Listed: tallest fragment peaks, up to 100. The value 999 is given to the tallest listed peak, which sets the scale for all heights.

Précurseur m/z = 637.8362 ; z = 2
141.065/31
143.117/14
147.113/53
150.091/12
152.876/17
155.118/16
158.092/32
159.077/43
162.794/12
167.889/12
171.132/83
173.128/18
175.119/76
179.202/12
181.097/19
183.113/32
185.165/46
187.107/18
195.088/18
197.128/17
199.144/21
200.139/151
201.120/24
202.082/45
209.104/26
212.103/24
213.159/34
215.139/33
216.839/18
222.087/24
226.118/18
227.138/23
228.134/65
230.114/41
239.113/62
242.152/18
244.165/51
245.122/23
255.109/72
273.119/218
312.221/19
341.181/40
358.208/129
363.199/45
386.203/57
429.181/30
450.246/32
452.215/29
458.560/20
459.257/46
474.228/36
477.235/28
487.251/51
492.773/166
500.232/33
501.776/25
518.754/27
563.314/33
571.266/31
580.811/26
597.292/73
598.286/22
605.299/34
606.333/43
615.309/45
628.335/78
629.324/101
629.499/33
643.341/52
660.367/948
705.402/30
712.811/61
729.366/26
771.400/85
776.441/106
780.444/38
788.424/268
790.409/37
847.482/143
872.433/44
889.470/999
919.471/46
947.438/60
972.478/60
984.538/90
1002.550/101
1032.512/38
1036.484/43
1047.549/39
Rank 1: ASNITQPSLSTR
Reliability: confident
Modifications: none; Formula: C52H91N17O20; Cleavages seen: 8 of 11; Residues whose order the peaks leave open: A1-S2, S8-L9, S10-T11
Peak identities: 175.119 y1 | 363.199 y3 | 563.314 y5 | 660.367 y6 | 788.424 y7 | 889.470 y8 | 1002.550 y9 | 159.077 b2 | 273.119 b3 | 386.203 b4 | 487.251 b5 | 615.309 b6 | 158.092 y1-NH3 | 459.257 y4-NH3 | 643.341 y6-NH3 | 771.400 y7-NH3 | 984.538 y9-H2O | 492.773 y9-H2O++ | 141.065 b2-H2O | 255.109 b3-H2O | 598.286 b6-NH3 | 245.122 a3 | 358.208 a4 | 629.324 prec-NH3++ | 197.128 int IT-H2O | 200.139 int NI-CO | 202.082 int SN | 212.103 int TQ-H2O | 215.139 int IT | 226.118 int QP | 228.134 int NI | 230.114 int TQ

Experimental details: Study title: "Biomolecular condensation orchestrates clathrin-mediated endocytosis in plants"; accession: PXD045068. Sample origin: Arabidopsis thaliana. The study asks how the disordered TPLATE complex subunits AtEH1 and AtEH2 drive biomolecular condensation during clathrin-mediated endocytosis in plants. Proximity labelling with AtEH1 fused to TurboID in Arabidopsis cell suspension cultures identified proximal proteins, compared against a large set of TurboID experiments with unrelated baits. Sample conditions: strain: PSB-D; material: cell suspension culture. The digestion used trypsin. Instrument used: Q Exactive.